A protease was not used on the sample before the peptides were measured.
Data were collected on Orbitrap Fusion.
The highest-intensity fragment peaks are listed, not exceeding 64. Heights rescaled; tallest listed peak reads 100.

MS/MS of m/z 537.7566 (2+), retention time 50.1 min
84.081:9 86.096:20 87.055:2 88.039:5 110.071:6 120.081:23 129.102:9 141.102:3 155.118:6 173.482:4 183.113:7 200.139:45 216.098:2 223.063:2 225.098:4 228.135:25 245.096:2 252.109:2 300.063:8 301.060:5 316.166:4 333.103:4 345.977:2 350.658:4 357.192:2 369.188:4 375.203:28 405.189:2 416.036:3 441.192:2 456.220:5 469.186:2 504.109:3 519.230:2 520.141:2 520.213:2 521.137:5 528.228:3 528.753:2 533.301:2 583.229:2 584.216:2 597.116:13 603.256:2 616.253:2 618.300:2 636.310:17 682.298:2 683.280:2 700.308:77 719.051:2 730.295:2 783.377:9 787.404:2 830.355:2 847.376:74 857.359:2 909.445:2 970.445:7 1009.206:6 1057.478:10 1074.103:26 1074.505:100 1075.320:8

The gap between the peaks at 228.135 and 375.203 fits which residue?
The gap equals 147.068 and corresponds to phenylalanine (F), which has a residue mass of 147.068.

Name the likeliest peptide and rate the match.
NLFPM(ox)SHNV
Estimated confidence: 0.99
Next best: -

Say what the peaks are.
m/z 86.096: Imm-L/I
m/z 87.055: a_1
m/z 110.071: Imm-H
m/z 120.081: Imm-F
m/z 200.139: a_2
m/z 225.098: internal-SH
m/z 228.135: b_2
m/z 245.096: internal-PM(ox)
m/z 252.109: internal-HN
m/z 350.658: y_6(2+)
m/z 357.192: b_3-H2O
m/z 369.188: y_3
m/z 375.203: b_3
m/z 456.220: y_4
m/z 469.186: internal-PM(ox)SH
m/z 528.753: prec-H2O(2+)
m/z 583.229: internal-PM(ox)SHN
m/z 603.256: y_5
m/z 636.310: y_6-CH4SO
m/z 682.298: y_6-H2O
m/z 683.280: y_6-NH3
m/z 700.308: y_6
m/z 783.377: y_7-CH4SO
m/z 830.355: y_7-NH3
m/z 847.376: y_7
m/z 1074.505: prec

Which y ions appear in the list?
y3, y4, y5, y6 and y7.